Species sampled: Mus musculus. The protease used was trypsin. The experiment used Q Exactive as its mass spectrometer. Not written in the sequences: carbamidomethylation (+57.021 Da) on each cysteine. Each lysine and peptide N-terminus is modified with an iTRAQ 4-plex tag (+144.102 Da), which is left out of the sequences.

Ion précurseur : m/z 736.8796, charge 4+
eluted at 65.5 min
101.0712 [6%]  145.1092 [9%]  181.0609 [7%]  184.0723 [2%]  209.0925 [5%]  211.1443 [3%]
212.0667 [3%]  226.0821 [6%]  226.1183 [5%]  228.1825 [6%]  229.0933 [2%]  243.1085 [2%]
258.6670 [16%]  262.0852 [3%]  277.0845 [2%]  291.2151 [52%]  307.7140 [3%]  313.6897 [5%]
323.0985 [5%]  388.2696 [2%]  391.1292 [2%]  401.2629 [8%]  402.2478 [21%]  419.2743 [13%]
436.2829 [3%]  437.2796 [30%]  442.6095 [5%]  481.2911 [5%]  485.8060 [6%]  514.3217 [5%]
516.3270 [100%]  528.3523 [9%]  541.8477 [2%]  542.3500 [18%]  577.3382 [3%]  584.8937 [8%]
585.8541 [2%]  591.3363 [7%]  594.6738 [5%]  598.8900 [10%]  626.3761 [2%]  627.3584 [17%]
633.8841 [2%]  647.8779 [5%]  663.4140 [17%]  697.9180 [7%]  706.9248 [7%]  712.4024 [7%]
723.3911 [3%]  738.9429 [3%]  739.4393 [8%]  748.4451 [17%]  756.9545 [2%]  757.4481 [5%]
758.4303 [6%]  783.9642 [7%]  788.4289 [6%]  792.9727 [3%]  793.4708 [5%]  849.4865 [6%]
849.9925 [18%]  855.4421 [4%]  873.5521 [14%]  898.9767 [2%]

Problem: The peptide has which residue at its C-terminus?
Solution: Residue: lysine (K).

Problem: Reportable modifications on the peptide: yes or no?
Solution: Yes. To be listed: phosphorylation on S4 and oxidation on M13.

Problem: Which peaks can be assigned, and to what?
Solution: [(101.07, "Q immonium"), (145.11, "cleaved tag"), (211.14, "internal PL"), (226.12, "internal QP"), (229.09, "internal NN"), (243.11, "internal NQ"), (258.67, "y3(2+)"), (262.09, "internal NM[Oxidation]"), (277.08, "internal M[Oxidation]E"), (291.22, "y1"), (391.13, "internal NM[Oxidation]E"), (401.26, "y2-H2O"), (402.25, "y2-NH3"), (419.27, "y2"), (437.28, "b4-H3PO4(2+)"), (485.81, "b5-H3PO4(2+)"), (514.32, "b2-H2O"), (516.33, "y3"), (542.35, "b6-H3PO4(2+)"), (591.34, "b6(2+)"), (598.89, "b7-H3PO4(2+)"), (626.38, "y4-H2O"), (627.36, "y4-NH3"), (647.88, "b7(2+)"), (663.41, "b8-H3PO4(2+)"), (706.92, "b9-H3PO4(2+)"), (712.40, "b8(2+)"), (757.45, "b10-H3PO4(2+)"), (758.43, "y5"), (792.97, "b11-H3PO4(2+)"), (793.47, "b11-H3PO4(2+) iso1"), (849.99, "b12-H3PO4(2+)"), (855.44, "y6-NH3"), (873.55, "b4-H3PO4"), (898.98, "b12(2+)")]

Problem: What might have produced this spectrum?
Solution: DKKS[Phospho]PLIESTANM[Oxidation]ENNQPQK, very high

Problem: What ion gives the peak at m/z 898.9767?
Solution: m/z 898.9767, ion b12(2+), the first 12 residues (DKKSPLIESTAN), charge 2+.